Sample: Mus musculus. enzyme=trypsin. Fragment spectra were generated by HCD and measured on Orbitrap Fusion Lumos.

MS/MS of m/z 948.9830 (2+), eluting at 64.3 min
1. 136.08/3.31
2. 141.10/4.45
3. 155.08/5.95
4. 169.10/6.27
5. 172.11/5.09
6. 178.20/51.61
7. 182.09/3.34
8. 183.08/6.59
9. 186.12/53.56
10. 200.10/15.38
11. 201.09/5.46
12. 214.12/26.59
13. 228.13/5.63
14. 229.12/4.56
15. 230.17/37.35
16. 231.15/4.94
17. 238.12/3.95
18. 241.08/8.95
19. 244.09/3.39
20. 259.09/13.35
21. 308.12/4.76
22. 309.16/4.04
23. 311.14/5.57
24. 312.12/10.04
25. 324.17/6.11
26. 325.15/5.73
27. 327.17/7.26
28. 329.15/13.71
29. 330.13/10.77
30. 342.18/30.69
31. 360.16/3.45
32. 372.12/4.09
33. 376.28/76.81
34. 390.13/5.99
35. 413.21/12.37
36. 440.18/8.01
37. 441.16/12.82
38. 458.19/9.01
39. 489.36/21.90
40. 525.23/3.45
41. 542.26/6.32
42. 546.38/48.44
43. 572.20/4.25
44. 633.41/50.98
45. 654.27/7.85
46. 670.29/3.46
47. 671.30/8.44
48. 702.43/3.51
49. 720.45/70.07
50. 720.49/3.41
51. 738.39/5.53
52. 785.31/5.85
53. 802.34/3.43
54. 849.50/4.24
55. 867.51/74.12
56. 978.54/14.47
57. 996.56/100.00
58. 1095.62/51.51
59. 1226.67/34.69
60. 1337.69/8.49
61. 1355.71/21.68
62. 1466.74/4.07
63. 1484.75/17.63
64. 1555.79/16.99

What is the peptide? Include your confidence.
NVQAEEMVEFSSGLK[TMT6plex]
Est. probability: 0.99

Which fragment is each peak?
  996.56 y7
  376.28 y1
  867.51 y6
  720.45 y5
  186.12 a2
  1095.62 y8
  633.41 y4
  546.38 y3
  230.17 cleaved tag
  1226.67 y9
  342.18 b3
  214.12 b2
  489.36 y2
  1355.71 y10
  1484.75 y11
  1555.79 y12
  200.10 QA internal
  978.54 y7-H2O
  329.15 QAE internal
  259.09 EE internal
  413.21 b4
  330.13 AEE internal
  312.12 AEE-H2O internal
  458.19 QAEE internal
  241.08 EE-H2O internal
  1337.69 y10-H2O
  671.30 b6
  654.27 b6-NH3
  183.08 AE-H2O internal
  542.26 b5
  324.17 b3-H2O
  390.13 EEM internal
  785.31 b7-NH3
  325.15 b3-NH3
  228.13 VQ internal
  311.14 QAE-H2O internal
  201.09 AE internal
  172.11 QA-CO internal
  229.12 VE internal
  849.50 y6-H2O
  372.12 EEM-H2O internal
  1466.74 y11-H2O
  702.43 y5-H2O
  360.16 EMV internal
  525.23 b5-NH3
  802.34 b7

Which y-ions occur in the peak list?
y1, y2, y3, y4, y5, y6, y7, y8, y9, y10, y11 and y12.

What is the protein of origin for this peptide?
ATP synthase F(1) complex subunit alpha, mitochondrial (Atp5f1a, Q03265), residues 89 to 103.

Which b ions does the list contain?
b2, b3, b4, b5, b6 and b7.

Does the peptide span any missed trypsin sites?
The peptide contains none.